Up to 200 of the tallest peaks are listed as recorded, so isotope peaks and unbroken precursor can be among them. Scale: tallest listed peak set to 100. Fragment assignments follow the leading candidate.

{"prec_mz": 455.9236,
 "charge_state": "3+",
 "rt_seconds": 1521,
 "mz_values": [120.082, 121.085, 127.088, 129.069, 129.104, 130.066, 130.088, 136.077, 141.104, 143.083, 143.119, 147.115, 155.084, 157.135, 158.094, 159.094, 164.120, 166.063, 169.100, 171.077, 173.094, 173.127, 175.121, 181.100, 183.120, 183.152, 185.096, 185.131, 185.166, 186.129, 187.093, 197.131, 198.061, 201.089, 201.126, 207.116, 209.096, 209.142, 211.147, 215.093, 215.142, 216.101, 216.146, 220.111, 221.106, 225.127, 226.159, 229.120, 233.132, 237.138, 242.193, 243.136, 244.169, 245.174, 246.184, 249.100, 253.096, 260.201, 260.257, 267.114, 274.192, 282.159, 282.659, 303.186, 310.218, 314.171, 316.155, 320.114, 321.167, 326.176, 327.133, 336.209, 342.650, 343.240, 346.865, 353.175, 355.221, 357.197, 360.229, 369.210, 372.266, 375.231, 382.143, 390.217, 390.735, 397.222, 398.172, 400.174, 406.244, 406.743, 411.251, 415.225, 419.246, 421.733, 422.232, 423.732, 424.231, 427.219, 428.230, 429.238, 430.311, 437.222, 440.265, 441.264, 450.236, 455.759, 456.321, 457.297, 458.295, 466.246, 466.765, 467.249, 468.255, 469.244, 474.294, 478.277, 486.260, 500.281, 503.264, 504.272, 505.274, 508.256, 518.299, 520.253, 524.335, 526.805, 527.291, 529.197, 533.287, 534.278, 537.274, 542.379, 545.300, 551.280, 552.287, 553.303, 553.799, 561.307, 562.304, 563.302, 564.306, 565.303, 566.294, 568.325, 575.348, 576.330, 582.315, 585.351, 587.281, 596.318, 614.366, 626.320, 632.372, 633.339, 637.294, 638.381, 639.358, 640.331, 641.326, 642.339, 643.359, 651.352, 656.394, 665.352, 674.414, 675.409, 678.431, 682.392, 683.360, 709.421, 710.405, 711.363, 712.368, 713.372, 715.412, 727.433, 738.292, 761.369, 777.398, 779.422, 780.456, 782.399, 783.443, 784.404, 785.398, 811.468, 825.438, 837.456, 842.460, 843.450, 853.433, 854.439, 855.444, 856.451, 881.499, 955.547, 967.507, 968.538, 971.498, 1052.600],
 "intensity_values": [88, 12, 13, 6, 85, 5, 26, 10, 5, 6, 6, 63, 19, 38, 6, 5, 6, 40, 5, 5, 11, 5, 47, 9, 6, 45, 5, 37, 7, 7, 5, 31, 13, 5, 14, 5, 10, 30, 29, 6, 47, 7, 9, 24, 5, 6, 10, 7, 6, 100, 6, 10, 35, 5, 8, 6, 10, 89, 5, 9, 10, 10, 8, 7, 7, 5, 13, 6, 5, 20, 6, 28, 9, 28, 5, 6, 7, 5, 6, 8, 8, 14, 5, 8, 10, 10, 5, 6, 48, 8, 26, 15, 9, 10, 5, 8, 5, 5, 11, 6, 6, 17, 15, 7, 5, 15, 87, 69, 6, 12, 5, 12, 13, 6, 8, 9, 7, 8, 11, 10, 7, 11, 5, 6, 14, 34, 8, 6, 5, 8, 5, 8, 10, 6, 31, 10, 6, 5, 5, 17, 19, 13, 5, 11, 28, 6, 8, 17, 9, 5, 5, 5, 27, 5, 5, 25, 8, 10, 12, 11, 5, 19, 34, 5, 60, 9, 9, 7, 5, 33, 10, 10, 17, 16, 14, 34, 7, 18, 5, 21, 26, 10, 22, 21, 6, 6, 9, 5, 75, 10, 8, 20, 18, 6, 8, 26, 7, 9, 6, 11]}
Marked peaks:
y1 175.121
y5 585.351
y6 656.394
y7 727.433
y8 842.460
y8++ 421.733
y9 955.547
y9++ 478.277
y10 1052.600
y10++ 526.805
b2 185.131
b3 314.171
y1-NH3 158.094
y4-NH3 440.265
y5-NH3 568.325
y7-NH3 710.405
y8-NH3 825.438
y11-H2O++ 582.315
a2 157.135
y8++ isotope 422.232
Likeliest peptide: LAEPLDAAQPGKR
ID confidence: fairly high, 90%
Molecular formula: C59H100N18O19; Calculated monoisotopic mass: 1364.7412 Da; Explained intensity: 15%; Measured neutral mass: 1364.749 Da; Cleavage: one end was not made by the enzyme

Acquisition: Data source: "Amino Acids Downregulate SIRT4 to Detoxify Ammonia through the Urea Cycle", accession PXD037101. The sample material stems from Mus musculus. Experimental condition: material: liver; extract: carbamyl-lysine peptide immunoenrichment. The digestion used trypsin. Acquisition: HCD on Orbitrap Fusion Lumos.